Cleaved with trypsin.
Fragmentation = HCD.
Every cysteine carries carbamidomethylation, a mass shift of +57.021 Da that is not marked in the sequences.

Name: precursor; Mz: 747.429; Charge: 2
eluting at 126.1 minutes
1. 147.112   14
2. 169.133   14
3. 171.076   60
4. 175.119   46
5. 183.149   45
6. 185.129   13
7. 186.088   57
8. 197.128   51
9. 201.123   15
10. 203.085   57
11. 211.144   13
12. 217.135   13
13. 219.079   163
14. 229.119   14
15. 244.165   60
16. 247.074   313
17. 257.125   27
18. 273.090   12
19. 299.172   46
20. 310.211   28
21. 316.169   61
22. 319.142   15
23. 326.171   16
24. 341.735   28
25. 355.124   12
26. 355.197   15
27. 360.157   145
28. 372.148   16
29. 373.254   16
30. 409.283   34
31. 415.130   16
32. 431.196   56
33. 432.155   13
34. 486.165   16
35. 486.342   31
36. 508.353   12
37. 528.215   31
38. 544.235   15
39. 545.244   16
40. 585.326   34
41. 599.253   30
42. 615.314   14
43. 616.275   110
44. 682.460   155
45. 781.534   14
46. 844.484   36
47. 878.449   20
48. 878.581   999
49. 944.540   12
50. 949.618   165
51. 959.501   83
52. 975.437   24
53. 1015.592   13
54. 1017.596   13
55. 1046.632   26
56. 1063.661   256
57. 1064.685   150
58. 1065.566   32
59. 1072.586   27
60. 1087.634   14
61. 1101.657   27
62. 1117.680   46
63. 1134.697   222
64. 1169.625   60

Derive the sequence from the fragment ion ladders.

The neutral mass of the precursor (m/z 747.429, 2+) is 1492.843 Da.

Stepping through the y ions from the C-terminus, beginning from water plus a proton (19.018):
y1 175.119: +156.101 = R
y3 373.254: +198.135 = a gap consistent with V + V
y4 486.342: +113.088 = L/I
y6 682.460: +196.118 = a gap that could be P + V
y7 781.534: +99.074 = V
y8 878.581: +97.047 = P
y9 949.618: +71.037 = A
y10 1063.661: +114.043 = N
y11 1134.697: +71.036 = A
Interval from the last y ion to the full peptide (MH+): 359.15 = residues left unassigned

Reading from the N-terminal end, the b series starts at a proton (1.007):
b2 247.074: +246.067 = a gap that could be D + M
b3 360.157: +113.083 = L/I
b4 431.196: +71.039 = A
b6 616.275: +185.079 = a gap that could be A + N, or G + Q

These steps get as far as [246.067 Da]LANAPV[196.118 Da]L[198.135 Da]R, leaving the gaps open. L stands for leucine or isoleucine, which have the same mass.

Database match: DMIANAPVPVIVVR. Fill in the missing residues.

The gap of 246.067 is DM, calculated 246.067.
The gap of 196.118 is PV, calculated 196.121.
The gap of 198.135 is VV, calculated 198.137.
The whole peptide comes to 1492.844 Da, against 1492.843 measured.

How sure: secure
Peak assignments:
| m/z | ion |
|---|---|
| 169.133 | internal PV-CO |
| 175.119 | y1 |
| 185.129 | internal IA |
| 186.088 | internal AN |
| 197.128 | internal PV |
| 219.079 | a2 |
| 247.074 | b2 |
| 257.125 | internal ANA |
| 299.172 | internal IAN |
| 310.211 | internal PVI |
| 316.169 | internal MIA |
| 360.157 | b3 |
| 373.254 | y3 |
| 409.283 | internal VPVI |
| 431.196 | b4 |
| 486.342 | y4 |
| 528.215 | b5-NH3 |
| 599.253 | b6-NH3 |
| 616.275 | b6 |
| 682.460 | y6 |
| 781.534 | y7 |
| 878.581 | y8 |
| 949.618 | y9 |
| 1046.632 | y10-NH3 |
| 1063.661 | y10 |
| 1117.680 | y11-NH3 |
| 1134.697 | y11 |
Apparently also in the isolation window: FGNLEVEGEVPLDGTVTLEPK (3+), giving y1 147.112, y2 244.165, b3 319.142, y9 959.501, b9 975.437, y10 1072.586